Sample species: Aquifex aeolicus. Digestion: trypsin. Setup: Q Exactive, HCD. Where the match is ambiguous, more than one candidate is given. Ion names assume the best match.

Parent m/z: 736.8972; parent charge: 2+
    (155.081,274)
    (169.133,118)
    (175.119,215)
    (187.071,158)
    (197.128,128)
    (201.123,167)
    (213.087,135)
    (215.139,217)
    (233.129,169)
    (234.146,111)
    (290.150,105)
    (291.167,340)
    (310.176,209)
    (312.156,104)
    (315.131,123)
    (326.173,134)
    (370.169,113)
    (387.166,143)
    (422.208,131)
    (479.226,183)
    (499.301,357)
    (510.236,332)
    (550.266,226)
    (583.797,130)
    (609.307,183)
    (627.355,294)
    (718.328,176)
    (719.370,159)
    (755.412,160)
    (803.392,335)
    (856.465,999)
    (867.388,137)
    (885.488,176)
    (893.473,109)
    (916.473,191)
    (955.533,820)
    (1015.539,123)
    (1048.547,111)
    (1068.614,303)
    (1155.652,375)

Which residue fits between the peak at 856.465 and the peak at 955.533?
The match is valine (V): gap 99.068, residue mass 99.068.

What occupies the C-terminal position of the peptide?
The residue is arginine (R).

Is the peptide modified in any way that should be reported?
No modification to report.

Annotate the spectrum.
175.119 -> y(1) +R, 499.301 -> y(5), 627.355 -> y(6) +Q, 755.412 -> y(7) +Q, 856.465 -> y(8) +T, 955.533 -> y(9) +V, 1068.614 -> y(10) +L, 1155.652 -> y(11) +S, 155.081 -> b(2) +GP, 387.166 -> b(4)-H2O, 290.150 -> a(3), 201.123 -> int. SL

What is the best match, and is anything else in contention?
#1 GPYSLVTQQPLGGR (firm)

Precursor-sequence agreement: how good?
Calculated m/z: 736.8964; error: +1.0 ppm.